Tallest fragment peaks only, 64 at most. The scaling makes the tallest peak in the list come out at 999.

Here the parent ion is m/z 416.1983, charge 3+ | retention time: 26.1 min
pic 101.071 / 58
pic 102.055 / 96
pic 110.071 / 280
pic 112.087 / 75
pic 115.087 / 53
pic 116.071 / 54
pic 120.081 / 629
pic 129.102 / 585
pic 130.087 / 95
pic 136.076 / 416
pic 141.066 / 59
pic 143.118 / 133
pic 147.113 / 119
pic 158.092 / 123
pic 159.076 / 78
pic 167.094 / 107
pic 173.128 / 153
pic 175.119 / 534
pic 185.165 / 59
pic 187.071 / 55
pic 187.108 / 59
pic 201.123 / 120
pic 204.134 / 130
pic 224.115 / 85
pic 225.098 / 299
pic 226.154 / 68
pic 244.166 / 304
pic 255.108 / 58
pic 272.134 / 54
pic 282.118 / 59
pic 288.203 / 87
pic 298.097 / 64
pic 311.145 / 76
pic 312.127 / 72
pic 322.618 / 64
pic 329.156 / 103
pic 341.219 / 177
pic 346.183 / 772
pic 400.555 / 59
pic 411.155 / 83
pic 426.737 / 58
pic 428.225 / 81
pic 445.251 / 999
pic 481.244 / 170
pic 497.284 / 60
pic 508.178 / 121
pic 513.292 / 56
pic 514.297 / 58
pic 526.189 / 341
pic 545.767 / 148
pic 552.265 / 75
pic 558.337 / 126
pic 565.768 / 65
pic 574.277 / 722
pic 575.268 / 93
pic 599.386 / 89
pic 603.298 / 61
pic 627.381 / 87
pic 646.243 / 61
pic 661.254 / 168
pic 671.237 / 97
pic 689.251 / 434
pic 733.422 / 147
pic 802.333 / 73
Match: SHGEDYLVGNR
How sure: secure
Monoisotopic mass: 1245.5738 Da
Intensity explained: 49%
Cleavages seen: 7 of 10
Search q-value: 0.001
Observed mass: 1245.573 Da
Matched peaks:
175.119,y1
346.183,y3
445.251,y4
558.337,y5
225.098,b2
282.118,b3
526.189,b5
689.251,b6
802.333,b7
158.092,y1-NH3
272.134,y2-NH3
329.156,y3-NH3
428.225,y4-NH3
508.178,b5-H2O
671.237,b6-H2O
661.254,a6
159.076,internal-GE-CO
187.071,internal-GE
102.055,imm(E)
110.071,imm(H)
112.087,imm(R-NH3)
136.076,imm(Y)

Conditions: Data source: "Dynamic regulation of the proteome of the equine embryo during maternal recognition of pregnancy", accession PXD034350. The sample comes from Equus caballus. Proteolytic enzyme: trypsin. Instrument: Q Exactive HF (fragmentation by HCD).